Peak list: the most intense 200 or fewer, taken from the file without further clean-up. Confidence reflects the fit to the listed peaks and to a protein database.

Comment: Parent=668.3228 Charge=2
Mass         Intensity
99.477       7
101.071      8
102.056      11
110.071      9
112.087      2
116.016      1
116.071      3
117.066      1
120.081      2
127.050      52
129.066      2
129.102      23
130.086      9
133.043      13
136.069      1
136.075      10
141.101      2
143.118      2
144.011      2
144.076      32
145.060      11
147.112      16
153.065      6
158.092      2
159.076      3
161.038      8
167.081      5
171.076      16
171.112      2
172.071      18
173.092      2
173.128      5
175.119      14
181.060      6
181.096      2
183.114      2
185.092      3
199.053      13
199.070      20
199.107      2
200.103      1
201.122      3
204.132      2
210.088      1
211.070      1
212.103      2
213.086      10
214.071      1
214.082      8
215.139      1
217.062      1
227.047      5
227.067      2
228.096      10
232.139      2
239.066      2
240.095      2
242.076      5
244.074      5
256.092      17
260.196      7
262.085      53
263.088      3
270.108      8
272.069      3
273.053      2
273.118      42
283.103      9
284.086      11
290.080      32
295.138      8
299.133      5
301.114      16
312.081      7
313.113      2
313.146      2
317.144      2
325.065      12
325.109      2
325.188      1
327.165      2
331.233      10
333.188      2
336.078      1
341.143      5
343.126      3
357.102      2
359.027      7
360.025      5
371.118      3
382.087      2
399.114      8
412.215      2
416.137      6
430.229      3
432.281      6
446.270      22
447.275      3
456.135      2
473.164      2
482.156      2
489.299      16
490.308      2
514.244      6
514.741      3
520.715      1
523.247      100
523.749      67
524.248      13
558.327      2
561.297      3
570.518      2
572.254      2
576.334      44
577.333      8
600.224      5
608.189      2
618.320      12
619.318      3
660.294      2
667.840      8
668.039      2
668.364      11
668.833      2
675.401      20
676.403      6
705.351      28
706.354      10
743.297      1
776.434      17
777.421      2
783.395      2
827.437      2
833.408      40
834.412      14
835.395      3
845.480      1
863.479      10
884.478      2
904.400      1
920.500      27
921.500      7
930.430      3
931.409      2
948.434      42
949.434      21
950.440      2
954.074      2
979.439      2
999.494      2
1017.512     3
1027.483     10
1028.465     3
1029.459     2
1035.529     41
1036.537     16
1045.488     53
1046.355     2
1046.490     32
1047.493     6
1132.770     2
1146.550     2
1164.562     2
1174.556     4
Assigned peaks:
Imm-E	102.06
y1-H2O	129.10
y1-NH3	130.09
a1	144.08
y1	147.11
b1	172.07
y2	260.20
a2	273.12
b2-H2O	283.10
b2-NH3	284.09
b2	301.11
internal SGTA	317.14
y3	331.23
b3-NH3	399.11
b3	416.14
y4	432.28
b4-NH3	456.14
b4	473.16
y5	489.30
y6-H2O	558.33
y6	576.33
y6 13C	577.33
y7	675.40
y7 13C	676.40
y9	863.48
y10	920.50
y10 13C	921.50
y11-H2O	1017.51
y11	1035.53
y11 13C	1036.54
y12-H2O	1146.55
y12	1164.56
Possible peptides:
1. [Carbamidomethyl]-NEDGSTVSGTALK, low, 45%
2. NE[Carbamidomethyl]DGSTVSGTALK, very low, 10%

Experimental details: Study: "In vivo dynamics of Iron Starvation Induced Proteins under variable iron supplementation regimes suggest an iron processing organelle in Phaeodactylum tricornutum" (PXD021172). The sample was prepared from Phaeodactylum tricornutum. The study follows the in vivo localisation of fluorescently tagged iron starvation induced proteins in the diatom Phaeodactylum tricornutum under different iron sources and iron status. A global proteomic analysis compared iron-deficient cells with iron-deficient cells exposed to the siderophore-analogue gallium-desferrichrome (Ga(III)-DFCH) to identify cellular responses to siderophores. Sample conditions: material: cells. Protease: trypsin. These spectra were measured on Q Exactive Plus.